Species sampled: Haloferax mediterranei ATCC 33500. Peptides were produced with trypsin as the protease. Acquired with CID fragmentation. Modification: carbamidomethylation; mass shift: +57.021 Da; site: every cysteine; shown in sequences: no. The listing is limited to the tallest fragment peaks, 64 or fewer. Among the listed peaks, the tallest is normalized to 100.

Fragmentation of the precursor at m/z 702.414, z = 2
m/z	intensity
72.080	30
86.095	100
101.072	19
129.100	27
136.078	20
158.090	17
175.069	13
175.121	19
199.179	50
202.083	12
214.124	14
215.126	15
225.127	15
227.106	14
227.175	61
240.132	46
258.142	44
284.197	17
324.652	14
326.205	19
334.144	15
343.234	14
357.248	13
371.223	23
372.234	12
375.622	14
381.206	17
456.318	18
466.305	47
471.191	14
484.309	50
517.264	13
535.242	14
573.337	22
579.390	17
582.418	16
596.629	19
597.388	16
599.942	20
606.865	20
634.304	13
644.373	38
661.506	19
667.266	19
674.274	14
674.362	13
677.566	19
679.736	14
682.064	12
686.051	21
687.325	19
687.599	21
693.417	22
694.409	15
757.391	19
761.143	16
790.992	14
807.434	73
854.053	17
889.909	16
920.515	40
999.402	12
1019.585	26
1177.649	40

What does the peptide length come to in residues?
13 residues.

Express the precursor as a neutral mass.
It comes to 1402.813 Da, via (m/z − 1.00728) × 2.

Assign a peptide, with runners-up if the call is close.
ILGTVIYAADLVR (0.99)

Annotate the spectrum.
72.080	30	immonium V
86.095	100	immonium L/I
101.072	19	unassigned
129.100	27	unassigned
136.078	20	immonium Y
158.090	17	y1-NH3
175.069	13	unassigned
175.121	19	y1
199.179	50	a2
202.083	12	unassigned
214.124	14	unassigned
215.126	15	unassigned
225.127	15	unassigned
227.106	14	unassigned
227.175	61	b2
240.132	46	int GTV-H2O
258.142	44	int GTV
284.197	17	b3
324.652	14	unassigned
326.205	19	unassigned
334.144	15	unassigned
343.234	14	unassigned
357.248	13	unassigned
371.223	23	unassigned
372.234	12	unassigned
375.622	14	unassigned
381.206	17	unassigned
456.318	18	a5
466.305	47	b5-H2O
471.191	14	unassigned
484.309	50	b5
517.264	13	unassigned
535.242	14	unassigned
573.337	22	y5
579.390	17	b6-H2O
582.418	16	unassigned
596.629	19	unassigned
597.388	16	b6
599.942	20	unassigned
606.865	20	unassigned
634.304	13	unassigned
644.373	38	y6
661.506	19	unassigned
667.266	19	unassigned
674.274	14	unassigned
674.362	13	unassigned
677.566	19	unassigned
679.736	14	unassigned
682.064	12	unassigned
686.051	21	unassigned
687.325	19	unassigned
687.599	21	unassigned
693.417	22	parent-H2O 2+
694.409	15	unassigned
757.391	19	unassigned
761.143	16	unassigned
790.992	14	unassigned
807.434	73	y7
854.053	17	unassigned
889.909	16	unassigned
920.515	40	y8
999.402	12	unassigned
1019.585	26	y9
1177.649	40	y11

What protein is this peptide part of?
Cytochrome B (norB, I3R6L7), residues 722 to 734.

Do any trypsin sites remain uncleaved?
Count: 0.